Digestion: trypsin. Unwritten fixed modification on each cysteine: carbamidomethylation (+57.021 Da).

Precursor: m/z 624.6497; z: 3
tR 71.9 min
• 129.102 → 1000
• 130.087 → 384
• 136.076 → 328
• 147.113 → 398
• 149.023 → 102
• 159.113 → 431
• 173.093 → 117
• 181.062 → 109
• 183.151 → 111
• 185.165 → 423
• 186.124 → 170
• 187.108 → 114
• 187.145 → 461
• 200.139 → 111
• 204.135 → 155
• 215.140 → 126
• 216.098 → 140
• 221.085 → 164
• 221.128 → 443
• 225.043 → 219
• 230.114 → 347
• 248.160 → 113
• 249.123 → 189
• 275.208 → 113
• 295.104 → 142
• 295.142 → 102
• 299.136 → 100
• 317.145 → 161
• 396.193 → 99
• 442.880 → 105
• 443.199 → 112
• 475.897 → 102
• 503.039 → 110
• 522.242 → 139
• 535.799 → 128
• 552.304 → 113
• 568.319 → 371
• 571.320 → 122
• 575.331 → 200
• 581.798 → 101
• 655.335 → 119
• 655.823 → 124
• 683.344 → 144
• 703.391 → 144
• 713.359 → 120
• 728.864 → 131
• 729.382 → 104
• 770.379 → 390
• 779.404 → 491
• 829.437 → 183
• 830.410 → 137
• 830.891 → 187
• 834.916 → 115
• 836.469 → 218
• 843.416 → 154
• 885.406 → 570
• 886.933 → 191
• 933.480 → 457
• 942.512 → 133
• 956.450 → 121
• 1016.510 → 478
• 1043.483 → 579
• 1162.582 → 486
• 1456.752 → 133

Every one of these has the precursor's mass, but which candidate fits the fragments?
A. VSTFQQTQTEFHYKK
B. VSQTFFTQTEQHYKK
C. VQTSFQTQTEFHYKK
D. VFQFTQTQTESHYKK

B, that is, VSQTFFTQTEQHYKK. Matches (b and y ions) = 7 for A, 13 for B, 6 for C and 4 for D.

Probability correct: 99%
Annotated peaks:
y(1)-H2O 129.102
y(1)-NH3 130.087
immonium Y 136.076
y(1) 147.113
a(2) 159.113
b(2) 187.108
y(2) 275.208
int. SQT-H2O 299.136
int. SQT 317.145
int. TFF 396.193
y(4) 575.331
y(9)²⁺ 581.798
y(10)²⁺ 655.335
y(5) 703.391
y(11)²⁺ 728.864
y(12)-H2O²⁺ 770.379
y(12)²⁺ 779.404
y(13)-NH3²⁺ 834.916
y(13)²⁺ 843.416
y(14)²⁺ 886.933
y(7) 933.480
y(9) 1162.582